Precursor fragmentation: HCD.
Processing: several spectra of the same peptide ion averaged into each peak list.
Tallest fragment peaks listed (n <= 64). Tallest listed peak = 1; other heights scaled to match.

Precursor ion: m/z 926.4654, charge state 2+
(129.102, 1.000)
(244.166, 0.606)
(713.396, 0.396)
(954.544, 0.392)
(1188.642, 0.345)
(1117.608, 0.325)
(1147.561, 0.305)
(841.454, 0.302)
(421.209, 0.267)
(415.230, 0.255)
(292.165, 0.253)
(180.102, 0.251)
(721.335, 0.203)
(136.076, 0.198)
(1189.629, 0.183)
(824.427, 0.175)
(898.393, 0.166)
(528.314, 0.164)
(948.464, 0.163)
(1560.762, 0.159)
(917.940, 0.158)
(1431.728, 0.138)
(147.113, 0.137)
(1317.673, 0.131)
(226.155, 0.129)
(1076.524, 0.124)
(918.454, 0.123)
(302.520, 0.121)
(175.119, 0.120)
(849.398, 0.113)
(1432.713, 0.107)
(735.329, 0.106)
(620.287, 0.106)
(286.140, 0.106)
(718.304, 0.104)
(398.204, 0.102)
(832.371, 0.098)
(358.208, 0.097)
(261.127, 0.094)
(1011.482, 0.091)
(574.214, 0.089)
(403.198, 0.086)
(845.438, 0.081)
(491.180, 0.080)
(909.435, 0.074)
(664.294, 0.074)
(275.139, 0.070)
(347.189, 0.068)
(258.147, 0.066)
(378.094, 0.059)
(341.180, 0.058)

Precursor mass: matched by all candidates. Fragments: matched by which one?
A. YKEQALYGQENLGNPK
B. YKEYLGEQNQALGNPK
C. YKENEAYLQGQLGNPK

C, namely YKENEAYLQGQLGNPK.

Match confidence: almost certain
What each peak is:
147.11,y1+
244.17,y2+
358.21,y3+
415.23,y4+
528.31,y5+
713.40,y7+
841.45,y8+
954.54,y9+
1117.61,y10+
1188.64,y11+
1317.67,y12+
1431.73,y13+
1560.76,y14+
292.17,b2+
421.21,b3+
664.29,b5+
735.33,b6+
898.39,b7+
1011.48,b8+
129.10,y1-H2O+
226.16,y2-H2O+
341.18,y3-NH3+
398.20,y4-NH3+
824.43,y8-NH3+
275.14,b2-NH3+
403.20,b3-H2O+
718.30,b6-NH3+
917.94,p-NH3++
258.15,internal KE
136.08,immonium Y
918.45,p-NH3++ iso1
1189.63,y11+ iso1
1432.71,y13+ iso1